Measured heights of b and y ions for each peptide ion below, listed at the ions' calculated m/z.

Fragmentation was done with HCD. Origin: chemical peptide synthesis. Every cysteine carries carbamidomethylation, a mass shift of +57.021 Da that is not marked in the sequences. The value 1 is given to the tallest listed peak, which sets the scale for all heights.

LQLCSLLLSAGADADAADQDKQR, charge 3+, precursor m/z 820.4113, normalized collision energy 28
175.119[0.075] = y1,242.150[1.000] = b2,303.178[0.035] = y2,355.234[0.212] = b3,431.272[0.069] = y3,466.233[0.051] = y8++,
515.265[0.051] = b4,546.299[0.034] = y4,559.265[0.057] = y10++,602.297[0.065] = b5,616.779[0.030] = y11++,674.358[0.145] = y5,
680.808[0.172] = y13++,715.381[0.093] = b6,716.327[0.278] = y14++,759.843[0.608] = y15++,789.385[0.110] = y6,816.385[0.579] = y16++,
828.465[0.042] = b7,860.422[0.083] = y7,872.927[0.433] = y17++,929.469[0.152] = y18++,931.459[0.145] = y8,972.985[0.469] = y19++,
1053.000[0.526] = y20++,1109.542[0.740] = y21++,1117.523[0.114] = y10,1232.550[0.063] = y11,1360.609[0.111] = y13,1431.646[0.054] = y14,
1518.678[0.069] = y15

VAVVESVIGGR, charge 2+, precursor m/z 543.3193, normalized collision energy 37
171.113[0.901] = b2,175.119[0.083] = y1,232.140[0.031] = y2,270.181[0.421] = b3,289.162[0.182] = y3,369.250[0.025] = b4,
402.246[0.256] = y4,408.732[0.004] = y8++,458.267[0.004] = y9++,498.292[0.004] = b5,501.314[0.134] = y5,585.324[0.009] = b6,
588.346[0.672] = y6,717.389[1.000] = y7,816.457[0.859] = y8,915.526[0.330] = y9,986.563[0.139] = y10

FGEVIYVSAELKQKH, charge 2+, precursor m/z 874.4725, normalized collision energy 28
156.077[1.000] = y1,205.097[0.128] = b2,284.172[0.108] = y2,334.140[0.691] = b3,412.230[0.123] = y3,433.208[0.718] = b4,
520.298[0.014] = y9++,540.325[0.152] = y4,546.292[0.267] = b5,601.830[0.096] = y10++,653.409[0.115] = y5,658.372[0.217] = y11++,
707.906[0.181] = y12++,709.356[0.219] = b6,772.428[0.091] = y13++,782.452[0.098] = y6,796.938[0.048] = b14++,800.938[0.066] = y14++,
808.424[0.127] = b7,853.489[0.194] = y7,895.456[0.040] = b8,940.521[0.642] = y8,966.493[0.018] = b9,1039.589[0.435] = y9,
1095.536[0.042] = b10,1202.653[0.774] = y10,1208.620[0.028] = b11,1315.737[0.307] = y11,1336.715[0.019] = b12,1414.805[0.030] = y12,
1464.773[0.086] = b13,1592.868[0.227] = b14

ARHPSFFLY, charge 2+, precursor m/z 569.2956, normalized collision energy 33
182.081[0.277] = y1,228.146[0.078] = b2,275.148[0.155] = b5++,295.165[0.231] = y2,348.682[0.331] = b6++,365.204[0.155] = b3,
422.217[0.609] = b7++,442.234[0.014] = y3,462.257[0.017] = b4,478.759[0.125] = b8++,549.289[0.118] = b5,696.358[0.661] = b6,
773.387[0.026] = y6,843.426[1.000] = b7,956.510[0.190] = b8

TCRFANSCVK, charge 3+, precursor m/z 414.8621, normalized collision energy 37
147.113[1.000] = y1,209.597[0.138] = b3++,246.181[0.519] = y2,262.086[0.144] = b2,406.212[0.348] = y3,418.187[0.671] = b3,
419.187[0.170] = b7++,491.250[0.096] = y8++,493.244[0.581] = y4,565.255[0.173] = b4,571.266[0.242] = y9++,607.287[0.290] = y5,
636.292[0.246] = b5,678.324[0.090] = y6,750.335[0.111] = b6,825.392[0.031] = y7,837.367[0.029] = b7

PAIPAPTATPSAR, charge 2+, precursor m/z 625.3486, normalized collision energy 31
169.097[1.000] = b2,175.119[0.018] = y1,282.181[0.356] = b3,379.234[0.031] = b4,400.717[0.373] = y8++,430.241[0.041] = y4,
436.235[0.031] = y9++,450.271[0.036] = b5,484.762[0.156] = y10++,531.289[0.025] = y5,541.304[0.082] = y11++,602.326[0.039] = y6,
703.373[0.033] = y7,800.426[0.239] = y8,871.463[0.060] = y9,968.516[0.843] = y10,1081.600[0.016] = y11,1152.637[0.011] = y12

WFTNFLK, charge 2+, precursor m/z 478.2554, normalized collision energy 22
147.113[0.117] = y1,260.197[0.034] = y2,334.155[0.321] = b2,407.265[0.025] = y3,435.203[0.016] = b3,521.308[0.088] = y4,
622.356[1.000] = y5,696.314[0.013] = b5,769.424[0.688] = y6

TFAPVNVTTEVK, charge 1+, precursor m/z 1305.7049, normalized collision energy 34
147.113[0.148] = y1,246.181[0.328] = y2,249.123[0.358] = b2,320.160[0.444] = b3,375.224[0.106] = y3,417.213[0.111] = b4,
476.271[0.431] = y4,516.282[0.179] = b5,577.319[1.000] = y5,630.325[0.224] = b6,676.388[0.296] = y6,729.393[0.500] = b7,
790.430[0.456] = y7,986.552[0.637] = y9,1057.589[0.281] = y10

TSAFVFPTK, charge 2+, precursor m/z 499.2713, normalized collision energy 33
147.113[0.090] = y1,189.087[0.251] = b2,248.160[0.090] = y2,260.124[0.086] = b3,345.213[1.000] = y3,369.713[0.020] = y6++,
407.193[0.029] = b4,492.282[0.526] = y4,506.261[0.017] = b5,591.350[0.282] = y5,738.419[0.388] = y6,809.456[0.422] = y7,
896.488[0.138] = y8

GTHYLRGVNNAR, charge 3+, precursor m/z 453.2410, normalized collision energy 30
159.076[0.043] = b2,175.119[0.044] = y1,296.135[0.064] = b3,393.720[0.043] = y7++,450.262[0.202] = y8++,474.242[0.052] = y4,
531.794[1.000] = y9++,592.302[0.033] = b11++,600.323[0.417] = y10++,630.332[0.053] = y6

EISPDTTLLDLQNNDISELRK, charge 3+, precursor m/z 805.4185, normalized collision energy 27
147.113[0.028] = y1,243.134[0.424] = b2,303.214[0.054] = y2,316.690[0.009] = y5++,330.166[0.158] = b3,373.232[0.061] = y6++,
416.298[0.074] = y3,430.745[0.017] = y7++,487.767[0.031] = y8++,544.788[0.067] = y9++,608.818[0.074] = y10++,632.373[0.185] = y5,
665.360[0.170] = y11++,722.873[0.259] = y12++,744.341[0.009] = b7,745.457[0.118] = y6,779.415[0.413] = y13++,835.957[0.333] = y14++,
860.484[0.053] = y7,886.481[0.384] = y15++,937.005[0.324] = y16++,970.509[0.021] = b9,974.527[0.049] = y8,994.518[0.277] = y17++,
1043.045[1.000] = y18++,1085.536[0.018] = b10,1086.561[0.885] = y19++,1088.569[0.117] = y9,1198.620[0.012] = b11,1216.628[0.068] = y10,
1329.712[0.063] = y11,1444.739[0.071] = y12,1557.823[0.034] = y13,1670.907[0.016] = y14

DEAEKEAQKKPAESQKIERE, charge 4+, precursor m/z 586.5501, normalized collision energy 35
148.060[0.042] = y1,245.077[0.862] = b2,273.648[0.033] = y4++,304.162[0.129] = y2,316.114[0.216] = b3,337.695[0.115] = y5++,
351.651[0.004] = b6++,396.207[0.054] = y10+++,401.725[0.011] = y6++,433.204[0.267] = y3,438.905[0.046] = y11+++,445.157[0.063] = b4,
445.241[0.173] = y7++,481.604[0.021] = y12+++,485.576[0.006] = b13+++,509.762[0.070] = y8++,514.586[0.016] = b14+++,524.290[0.006] = y13+++,
545.280[0.098] = y9++,546.288[0.550] = y4,547.969[0.073] = y14+++,557.272[0.013] = b15+++,573.251[0.011] = b5,579.293[0.145] = b10++,
590.983[0.092] = y15+++,593.807[1.000] = y10++,599.971[0.012] = b16+++,633.681[0.231] = y16+++,637.665[0.010] = b17+++,657.854[0.174] = y11++,
663.338[0.010] = b12++,674.383[0.218] = y5,676.695[0.133] = y17+++,700.375[0.352] = y18+++,702.294[0.051] = b6,721.902[0.051] = y12++,
727.860[0.042] = b13++,743.389[0.015] = y19+++,771.376[0.030] = b14++,773.331[0.038] = b7,785.931[0.013] = y13++,802.442[0.033] = y6,
821.450[0.047] = y14++,835.405[0.029] = b15++,885.971[0.058] = y15++,889.474[0.059] = y7,899.453[0.009] = b16++,901.390[0.026] = b8,
950.018[0.017] = y16++,1018.516[0.034] = y8,1020.516[0.005] = b18++,1029.485[0.022] = b9,1089.553[0.020] = y9,1186.606[0.015] = y10

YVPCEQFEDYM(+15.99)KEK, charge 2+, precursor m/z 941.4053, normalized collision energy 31
147.113[0.021] = y1,263.139[0.079] = b2,276.155[0.039] = y2,404.250[0.041] = y3,551.286[0.031] = y4,714.349[0.092] = y5,
761.813[0.089] = y11++,777.324[0.010] = b6,810.339[1.000] = y12++,829.376[0.053] = y6,859.874[0.021] = y13++,958.419[0.062] = y7,
1053.435[0.009] = b8,1105.487[0.069] = y8,1233.546[0.046] = y9,1362.588[0.071] = y10,1522.619[0.028] = y11,1619.672[0.089] = y12